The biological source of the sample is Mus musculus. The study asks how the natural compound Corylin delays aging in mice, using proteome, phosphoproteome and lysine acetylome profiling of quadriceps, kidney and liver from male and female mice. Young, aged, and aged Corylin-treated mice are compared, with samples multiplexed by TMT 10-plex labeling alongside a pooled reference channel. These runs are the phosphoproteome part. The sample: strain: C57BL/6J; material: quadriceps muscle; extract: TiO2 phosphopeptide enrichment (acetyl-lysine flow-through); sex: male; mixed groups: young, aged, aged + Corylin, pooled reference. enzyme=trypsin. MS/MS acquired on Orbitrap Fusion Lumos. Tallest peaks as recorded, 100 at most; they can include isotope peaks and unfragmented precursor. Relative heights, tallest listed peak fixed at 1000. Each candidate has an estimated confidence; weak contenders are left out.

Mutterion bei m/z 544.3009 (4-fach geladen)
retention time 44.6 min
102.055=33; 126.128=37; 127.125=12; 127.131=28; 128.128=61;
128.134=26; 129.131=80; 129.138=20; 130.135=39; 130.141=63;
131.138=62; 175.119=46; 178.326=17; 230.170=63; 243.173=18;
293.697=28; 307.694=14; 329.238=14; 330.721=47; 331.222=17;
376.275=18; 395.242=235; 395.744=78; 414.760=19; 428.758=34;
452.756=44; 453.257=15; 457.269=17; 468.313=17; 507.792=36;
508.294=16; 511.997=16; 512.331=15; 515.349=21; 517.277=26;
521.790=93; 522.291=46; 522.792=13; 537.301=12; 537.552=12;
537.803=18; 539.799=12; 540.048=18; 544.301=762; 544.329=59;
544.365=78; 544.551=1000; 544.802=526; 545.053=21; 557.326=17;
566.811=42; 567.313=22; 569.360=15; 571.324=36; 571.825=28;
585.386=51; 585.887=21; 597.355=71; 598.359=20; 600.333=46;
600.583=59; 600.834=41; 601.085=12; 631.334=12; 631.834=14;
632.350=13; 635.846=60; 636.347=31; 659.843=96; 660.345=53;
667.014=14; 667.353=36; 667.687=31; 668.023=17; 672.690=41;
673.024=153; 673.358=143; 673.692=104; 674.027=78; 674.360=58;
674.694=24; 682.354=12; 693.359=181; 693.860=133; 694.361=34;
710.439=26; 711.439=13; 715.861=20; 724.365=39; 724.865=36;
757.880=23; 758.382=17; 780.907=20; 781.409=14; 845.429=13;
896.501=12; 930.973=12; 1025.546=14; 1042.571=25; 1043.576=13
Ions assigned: 544.55 precursor++++ isotope, 544.30 precursor++++, 544.80 precursor++++ 2nd isotope, 395.24 y4++, 693.36 b10++, 693.86 b10++ isotope, 659.84 y9++, 521.79 b7++, 129.13 tag reporter, 395.74 y4++ isotope, 597.36 b3-NH3, 230.17 whole tag, 130.14 tag reporter, 131.14 tag reporter, 128.13 tag reporter, 635.85 b9++, 660.35 y9++ isotope, 330.72 y3++, 175.12 y1, 522.29 b7++ isotope, 452.76 y5++, 566.81 y7++, 724.37 y10++, 130.14 tag reporter, 126.13 tag reporter, 724.87 y10++ isotope, 571.32 b8++, 428.76 b5++, 694.36 b10++ 2nd isotope, 102.06 imm. E, 636.35 b9++ isotope, 127.13 tag reporter, 571.83 b8++ isotope, 517.28 y6++, 710.44 b4-NH3, 128.13 tag reporter, 1042.57 b7, 757.88 b11++, 567.31 y7++ isotope, 515.35 y2-NH3, 545.05 precursor++++ 3rd isotope, 780.91 y11++, 598.36 b3-NH3 isotope, 129.14 tag reporter, 540.05 precursor-NH3++++, 243.17 b2++, 758.38 b11++ isotope, 468.31 b2-NH3, 331.22 y3++ isotope, 457.27 b6++, 453.26 y5++ isotope, 781.41 y11++ isotope, 307.69 b3++, 1025.55 b7-NH3, 329.24 b1, 631.83 y8++ isotope, 711.44 b4-NH3 isotope, 845.43 y12++, 1043.58 b7 isotope, 522.79 b7++ 2nd isotope, 539.80 precursor-H2O++++, 896.50 b6-NH3, 631.33 y8++, 127.13 tag reporter
Suggested sequence: [TMT6plex]-VRELEGEVES[Formyl]EQK[TMT6plex]R - 90%
Chemical formula: C86[13C]8H158N24[15N]2O32 | Calculated monoisotopic mass: 2173.1745 Da | Intensity explained: 78% | Cleavages seen: 12 of 13 | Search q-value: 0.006 | Protein: Myosin-2 (Myh2, G3UW82) | Position in protein: 1826-1839 | Protein's organism: Mus musculus | Measured neutral mass: 2173.174 Da